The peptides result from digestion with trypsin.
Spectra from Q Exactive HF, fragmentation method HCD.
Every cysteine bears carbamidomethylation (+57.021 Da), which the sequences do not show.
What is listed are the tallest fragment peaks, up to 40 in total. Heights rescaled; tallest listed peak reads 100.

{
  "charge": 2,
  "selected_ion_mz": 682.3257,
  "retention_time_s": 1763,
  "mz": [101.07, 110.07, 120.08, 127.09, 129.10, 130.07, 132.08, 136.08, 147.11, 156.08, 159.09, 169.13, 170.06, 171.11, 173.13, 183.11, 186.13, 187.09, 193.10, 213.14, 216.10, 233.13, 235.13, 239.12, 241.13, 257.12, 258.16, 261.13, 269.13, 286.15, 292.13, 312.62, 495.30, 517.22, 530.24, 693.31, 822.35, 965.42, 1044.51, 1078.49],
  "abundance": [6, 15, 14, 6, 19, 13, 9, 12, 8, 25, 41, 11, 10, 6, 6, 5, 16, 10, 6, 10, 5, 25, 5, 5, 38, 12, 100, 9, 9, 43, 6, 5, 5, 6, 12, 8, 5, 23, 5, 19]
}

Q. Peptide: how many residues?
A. It has 11 residues.

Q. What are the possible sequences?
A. {"WVIGSQYCLTH": "99%"}

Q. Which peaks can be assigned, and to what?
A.
101.07,Imm-Q
110.07,Imm-H
136.08,Imm-Y
156.08,y1
159.09,Imm-W
171.11,internal IG
216.10,internal SQ
239.12,y2-H2O
257.12,y2
258.16,a2
286.15,b2
292.13,internal QY
530.24,y4
693.31,y5
965.42,y8
1078.49,y9

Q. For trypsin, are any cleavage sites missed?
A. Missed cleavages: none.

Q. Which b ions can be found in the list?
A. b2.